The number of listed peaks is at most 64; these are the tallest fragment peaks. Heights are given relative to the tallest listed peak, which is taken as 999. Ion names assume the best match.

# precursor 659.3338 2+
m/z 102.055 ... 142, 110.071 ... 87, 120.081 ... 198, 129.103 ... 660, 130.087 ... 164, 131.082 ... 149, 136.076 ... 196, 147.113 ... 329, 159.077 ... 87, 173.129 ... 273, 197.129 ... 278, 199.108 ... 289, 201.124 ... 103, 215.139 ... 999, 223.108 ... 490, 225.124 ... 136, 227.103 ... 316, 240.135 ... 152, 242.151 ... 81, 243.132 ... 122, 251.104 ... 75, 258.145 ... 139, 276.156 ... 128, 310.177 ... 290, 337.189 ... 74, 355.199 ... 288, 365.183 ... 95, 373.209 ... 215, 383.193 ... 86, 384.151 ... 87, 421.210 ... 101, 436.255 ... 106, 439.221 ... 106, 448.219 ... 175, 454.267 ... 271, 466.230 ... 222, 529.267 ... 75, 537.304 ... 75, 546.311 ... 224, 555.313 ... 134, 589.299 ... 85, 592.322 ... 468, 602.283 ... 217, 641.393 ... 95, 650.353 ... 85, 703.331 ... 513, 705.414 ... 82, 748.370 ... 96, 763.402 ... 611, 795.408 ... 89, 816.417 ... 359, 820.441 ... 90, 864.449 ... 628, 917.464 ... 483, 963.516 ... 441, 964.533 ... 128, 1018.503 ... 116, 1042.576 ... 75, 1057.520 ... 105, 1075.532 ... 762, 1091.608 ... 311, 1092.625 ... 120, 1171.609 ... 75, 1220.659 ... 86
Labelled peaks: 147.113 y1 +K, 310.177 y2 +Y, 439.221 y3 +E, 602.283 y4 +Y, 703.331 y5 +T, 816.417 y6 +L, 917.464 y7 +T, 1018.503 y8 +T, 1075.532 y9 +G, 243.132 b2 +EI, 129.103 y1-H2O, 130.087 y1-NH3, 421.210 y3-H2O, 1057.520 y9-H2O, 529.267 y9-H2O++, 225.124 b2-H2O, 383.193 b4-H2O, 102.055 a1, 215.139 a2, 373.209 int. IGTT, 136.076 imm(Y)
Best candidate: EIGTTLTYEYK, probability 99%
Modifications: none; Elemental formula: C60H92N12O21; Calculated mass: 1316.6500 Da; Share of listed intensity explained: 43%; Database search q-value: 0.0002; Protein: Acetyl-CoA decarbonylase/synthase complex subunit delta (cdhD, Q6LYL0); Taxon: Methanococcus maripaludis; Observed mass: 1316.653 Da; Stretches of unproven order: E1-I2

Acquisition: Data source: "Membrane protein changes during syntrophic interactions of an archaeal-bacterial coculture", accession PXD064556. Species listed for the study: Nitratidesulfovibrio vulgaris str. Hildenborough and Methanococcus maripaludis S2. Sample conditions: treatment: monoculture; material: whole cells; medium: CCMA medium, anaerobic, 37 °C; time: stationary phase. enzyme=trypsin. The spectra come from Orbitrap Exploris 480, and fragmentation was by HCD.